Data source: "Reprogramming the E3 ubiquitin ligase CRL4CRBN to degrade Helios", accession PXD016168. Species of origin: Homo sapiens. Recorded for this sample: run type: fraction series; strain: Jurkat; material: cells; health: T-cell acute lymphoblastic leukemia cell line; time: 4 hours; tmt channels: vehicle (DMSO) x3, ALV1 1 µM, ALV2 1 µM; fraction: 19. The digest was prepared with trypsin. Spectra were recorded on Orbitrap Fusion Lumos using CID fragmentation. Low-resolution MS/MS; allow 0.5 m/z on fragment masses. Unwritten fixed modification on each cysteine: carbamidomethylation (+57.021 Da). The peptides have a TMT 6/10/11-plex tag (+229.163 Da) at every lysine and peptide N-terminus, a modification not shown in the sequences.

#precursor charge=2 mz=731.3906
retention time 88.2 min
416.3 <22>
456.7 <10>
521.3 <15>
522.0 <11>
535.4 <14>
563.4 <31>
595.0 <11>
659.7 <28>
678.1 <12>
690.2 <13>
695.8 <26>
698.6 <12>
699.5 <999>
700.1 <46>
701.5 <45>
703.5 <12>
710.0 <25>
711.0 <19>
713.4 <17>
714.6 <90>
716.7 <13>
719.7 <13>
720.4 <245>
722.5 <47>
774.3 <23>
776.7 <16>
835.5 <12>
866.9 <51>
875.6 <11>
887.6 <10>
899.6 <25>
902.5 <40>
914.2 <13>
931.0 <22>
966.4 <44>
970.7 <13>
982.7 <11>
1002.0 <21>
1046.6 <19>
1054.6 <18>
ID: GEFPGGLM[+15.9949]GPVR, probability 90%
Cleavages seen: 3 of 11
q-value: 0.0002
Protein: Ubiquitin carboxyl-terminal hydrolase 34 (USP34, Q70CQ2)
Taxon: Homo sapiens
Measured neutral mass: 1460.767 Da
Order not fixed by the main ion series: G1-E2, P4-G6, L7-R12
Ions assigned:
b5-H2O: 699.5
p-H2O++: 722.5
b3: 563.4
y9: 899.6
b6: 774.3
b2: 416.3